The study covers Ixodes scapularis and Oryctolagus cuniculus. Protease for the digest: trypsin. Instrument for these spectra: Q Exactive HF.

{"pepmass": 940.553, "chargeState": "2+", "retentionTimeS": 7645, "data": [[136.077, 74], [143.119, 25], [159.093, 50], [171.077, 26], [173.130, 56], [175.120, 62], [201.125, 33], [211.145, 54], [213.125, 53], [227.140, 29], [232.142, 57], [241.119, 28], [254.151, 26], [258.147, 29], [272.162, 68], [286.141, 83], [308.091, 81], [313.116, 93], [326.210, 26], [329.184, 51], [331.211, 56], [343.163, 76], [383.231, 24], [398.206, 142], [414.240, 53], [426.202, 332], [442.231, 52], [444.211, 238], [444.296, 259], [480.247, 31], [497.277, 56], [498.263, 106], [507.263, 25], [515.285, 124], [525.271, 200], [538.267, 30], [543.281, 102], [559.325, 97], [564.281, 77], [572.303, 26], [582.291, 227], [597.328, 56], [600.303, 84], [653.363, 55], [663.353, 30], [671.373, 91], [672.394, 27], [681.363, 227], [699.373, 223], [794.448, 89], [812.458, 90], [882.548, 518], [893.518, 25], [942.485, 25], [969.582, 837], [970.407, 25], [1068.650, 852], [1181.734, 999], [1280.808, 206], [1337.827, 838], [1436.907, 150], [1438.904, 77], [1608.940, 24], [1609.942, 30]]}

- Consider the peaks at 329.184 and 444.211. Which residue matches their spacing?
  Spacing 115.027 -> aspartate (D), residue mass 115.027.

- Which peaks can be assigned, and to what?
  y1 = 175.120, y2 = 232.142, y3 = 331.211, y4 = 444.296, y5 = 559.325, y8 = 882.548, y9 = 969.582, y10 = 1068.650, y11 = 1181.734, y12 = 1280.808, y13 = 1337.827, y14 = 1436.907, y16 = 1608.940, b3 = 272.162, b4 = 329.184, b5 = 444.211, b6 = 543.281, b7 = 600.303, b8 = 699.373, b9 = 812.458, b3-H2O = 254.151, b5-H2O = 426.202, b6-H2O = 525.271, b7-H2O = 582.291, b8-H2O = 681.363, b9-H2O = 794.448, b10-H2O = 893.518, a6 = 515.285, a8 = 671.373, internal PL = 211.145, internal LGD = 286.141, internal GLGD = 343.163, y16 isotope = 1609.942

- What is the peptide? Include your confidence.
  TGLGDVGVIVSPLIDIVGR
Assignment confidence: 99%